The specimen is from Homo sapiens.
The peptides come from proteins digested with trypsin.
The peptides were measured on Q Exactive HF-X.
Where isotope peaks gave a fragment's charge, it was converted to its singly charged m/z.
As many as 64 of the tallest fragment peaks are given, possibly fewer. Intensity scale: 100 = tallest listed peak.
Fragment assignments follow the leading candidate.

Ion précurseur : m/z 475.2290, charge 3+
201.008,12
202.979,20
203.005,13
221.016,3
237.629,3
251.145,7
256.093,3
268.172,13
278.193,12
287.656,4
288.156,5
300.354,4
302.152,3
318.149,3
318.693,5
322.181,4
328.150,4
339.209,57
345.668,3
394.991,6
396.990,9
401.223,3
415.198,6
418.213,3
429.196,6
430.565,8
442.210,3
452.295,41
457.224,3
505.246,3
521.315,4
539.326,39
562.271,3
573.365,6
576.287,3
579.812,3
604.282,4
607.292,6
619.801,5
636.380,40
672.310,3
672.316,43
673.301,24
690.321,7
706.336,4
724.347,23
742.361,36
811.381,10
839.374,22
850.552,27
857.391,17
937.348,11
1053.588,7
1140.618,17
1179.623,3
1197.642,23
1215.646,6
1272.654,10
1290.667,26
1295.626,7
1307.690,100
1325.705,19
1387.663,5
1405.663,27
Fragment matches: 237.629 = b5-H2O++, 251.145 = y2-NH3+, 256.093 = b3-NH3+, 268.172 = y2+, 302.152 = b6-H2O++, 318.693 = y6++, 322.181 = y3-NH3+, 339.209 = y3+, 345.668 = b7-H3PO4++, 452.295 = y4+, 521.315 = y5-H2O+, 539.326 = y5+, 576.287 = y10++, 604.282 = b6-NH3+, 619.801 = y11++, 636.380 = y6+, 690.321 = b7-H3PO4+, 1053.588 = y10-H3PO4+, 1140.618 = y11-H3PO4+, 1197.642 = y12-H3PO4+, 1295.626 = y12+
Proposed peptide: QGSGR(+6)ES(ph)PSLASR(+6)
Confidence in the match: confident, 99%
Calculated mass: 1422.6655 Da | Matched intensity: 34% | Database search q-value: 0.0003 | Protein's organism: Homo sapiens | Neutral mass: 1422.665 Da